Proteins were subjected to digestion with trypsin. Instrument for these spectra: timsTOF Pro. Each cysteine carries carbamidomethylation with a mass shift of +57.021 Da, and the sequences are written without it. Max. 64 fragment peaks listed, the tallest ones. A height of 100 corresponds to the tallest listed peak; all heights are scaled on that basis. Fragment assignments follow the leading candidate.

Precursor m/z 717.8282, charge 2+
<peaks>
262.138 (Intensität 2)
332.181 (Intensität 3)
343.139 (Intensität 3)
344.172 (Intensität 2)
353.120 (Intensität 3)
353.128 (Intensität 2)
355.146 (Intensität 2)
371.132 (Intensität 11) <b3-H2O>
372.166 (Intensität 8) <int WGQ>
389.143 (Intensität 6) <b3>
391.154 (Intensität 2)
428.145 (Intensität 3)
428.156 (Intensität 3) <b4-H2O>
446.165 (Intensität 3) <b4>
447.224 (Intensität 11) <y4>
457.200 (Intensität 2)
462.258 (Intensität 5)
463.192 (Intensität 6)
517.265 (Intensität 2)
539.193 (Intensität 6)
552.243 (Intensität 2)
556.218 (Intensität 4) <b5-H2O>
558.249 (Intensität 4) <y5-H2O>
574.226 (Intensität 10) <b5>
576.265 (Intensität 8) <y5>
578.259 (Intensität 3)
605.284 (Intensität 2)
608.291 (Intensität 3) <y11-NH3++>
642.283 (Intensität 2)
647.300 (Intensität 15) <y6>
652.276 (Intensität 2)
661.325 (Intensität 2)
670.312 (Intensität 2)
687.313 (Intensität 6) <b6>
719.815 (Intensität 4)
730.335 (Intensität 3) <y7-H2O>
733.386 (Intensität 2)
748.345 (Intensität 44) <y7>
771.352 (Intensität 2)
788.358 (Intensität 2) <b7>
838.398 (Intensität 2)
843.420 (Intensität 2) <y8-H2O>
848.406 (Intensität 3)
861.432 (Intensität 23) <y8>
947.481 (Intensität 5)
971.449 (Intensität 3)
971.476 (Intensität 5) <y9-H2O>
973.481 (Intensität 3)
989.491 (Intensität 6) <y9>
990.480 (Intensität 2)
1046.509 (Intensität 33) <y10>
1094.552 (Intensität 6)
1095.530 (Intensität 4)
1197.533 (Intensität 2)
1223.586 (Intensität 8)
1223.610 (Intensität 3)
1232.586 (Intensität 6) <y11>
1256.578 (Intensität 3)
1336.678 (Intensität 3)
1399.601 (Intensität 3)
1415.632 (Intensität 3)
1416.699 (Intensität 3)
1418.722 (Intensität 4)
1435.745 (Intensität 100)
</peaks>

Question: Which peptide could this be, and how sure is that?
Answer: DSWGQITAEDGQK (prob. 99%)